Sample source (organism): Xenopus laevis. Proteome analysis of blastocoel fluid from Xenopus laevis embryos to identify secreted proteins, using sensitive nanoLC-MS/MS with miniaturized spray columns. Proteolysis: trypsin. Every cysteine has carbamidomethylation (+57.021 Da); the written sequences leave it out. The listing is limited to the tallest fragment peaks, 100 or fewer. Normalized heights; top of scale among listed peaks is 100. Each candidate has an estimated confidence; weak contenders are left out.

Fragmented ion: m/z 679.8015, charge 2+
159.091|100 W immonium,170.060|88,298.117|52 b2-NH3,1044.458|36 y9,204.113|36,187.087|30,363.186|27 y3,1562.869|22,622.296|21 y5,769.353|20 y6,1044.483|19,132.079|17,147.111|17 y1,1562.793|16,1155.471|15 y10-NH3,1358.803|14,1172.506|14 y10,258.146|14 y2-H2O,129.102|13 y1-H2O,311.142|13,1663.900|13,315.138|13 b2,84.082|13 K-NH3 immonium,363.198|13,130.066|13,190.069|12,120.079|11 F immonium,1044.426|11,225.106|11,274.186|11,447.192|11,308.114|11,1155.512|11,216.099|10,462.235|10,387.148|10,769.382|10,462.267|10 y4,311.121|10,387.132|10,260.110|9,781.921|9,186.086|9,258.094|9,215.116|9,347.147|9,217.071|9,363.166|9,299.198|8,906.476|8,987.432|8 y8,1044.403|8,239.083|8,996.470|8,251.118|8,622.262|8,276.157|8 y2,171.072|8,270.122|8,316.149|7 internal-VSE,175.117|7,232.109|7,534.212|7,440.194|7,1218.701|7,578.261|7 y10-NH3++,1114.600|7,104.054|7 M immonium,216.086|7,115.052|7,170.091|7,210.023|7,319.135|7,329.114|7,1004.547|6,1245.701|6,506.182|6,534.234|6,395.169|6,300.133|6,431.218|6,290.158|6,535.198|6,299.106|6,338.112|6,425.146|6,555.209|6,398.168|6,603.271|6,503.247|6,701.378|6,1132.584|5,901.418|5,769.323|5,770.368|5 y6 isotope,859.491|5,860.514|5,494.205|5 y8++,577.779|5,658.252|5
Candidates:
1) WQGSMFCVSEK - confident, 99%
PTMs: only the fixed ones
Formula: C59H87N15O18S2
Calculated monoisotopic mass: 1357.5795 Da
Intensity explained: 35%
Bond coverage: 9 of 10
Precursor neutral mass: 1357.588 Da
Residues whose order the peaks leave open: S4-M5